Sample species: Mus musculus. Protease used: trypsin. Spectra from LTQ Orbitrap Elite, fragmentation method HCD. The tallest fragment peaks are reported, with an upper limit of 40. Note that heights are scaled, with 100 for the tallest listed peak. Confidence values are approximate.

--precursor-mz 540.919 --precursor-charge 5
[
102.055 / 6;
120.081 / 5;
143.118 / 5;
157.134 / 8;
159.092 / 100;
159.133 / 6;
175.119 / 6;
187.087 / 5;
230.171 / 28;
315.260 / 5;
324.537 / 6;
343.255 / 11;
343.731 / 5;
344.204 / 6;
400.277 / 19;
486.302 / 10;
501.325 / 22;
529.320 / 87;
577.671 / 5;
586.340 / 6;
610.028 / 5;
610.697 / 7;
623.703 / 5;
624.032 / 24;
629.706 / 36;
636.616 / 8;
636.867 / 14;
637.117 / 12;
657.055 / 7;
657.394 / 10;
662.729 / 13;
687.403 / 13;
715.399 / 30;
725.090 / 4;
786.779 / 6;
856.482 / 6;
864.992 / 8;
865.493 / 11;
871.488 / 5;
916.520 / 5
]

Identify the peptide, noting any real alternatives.
1) [+229.1629]-LGEWVGLC[+57.0215]K[+229.1629]IDREGK[+229.1629]PR [very strong]

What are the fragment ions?
159.092 [immonium W], 529.320 [b3], 629.706 [y12^3+], 715.399 [b4], 230.171 [cleaved tag], 501.325 [a3], 400.277 [b2], 662.729 [y13^3+], 687.403 [a4], 865.493 [b11^2+], 343.255 [b1], 486.302 [y6^2+], 610.697 [y11^3+], 856.482 [b11-18^2+], 175.119 [y1], 102.055 [immonium E], 324.537 [y6^3+], 786.779 [y16^3+], 315.260 [a1], 871.488 [b6], 343.731 [y4^2+]

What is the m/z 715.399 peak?
The peak at m/z 715.399 is assigned to b4, which represents the first 4 residues (LGEW), charge 1+.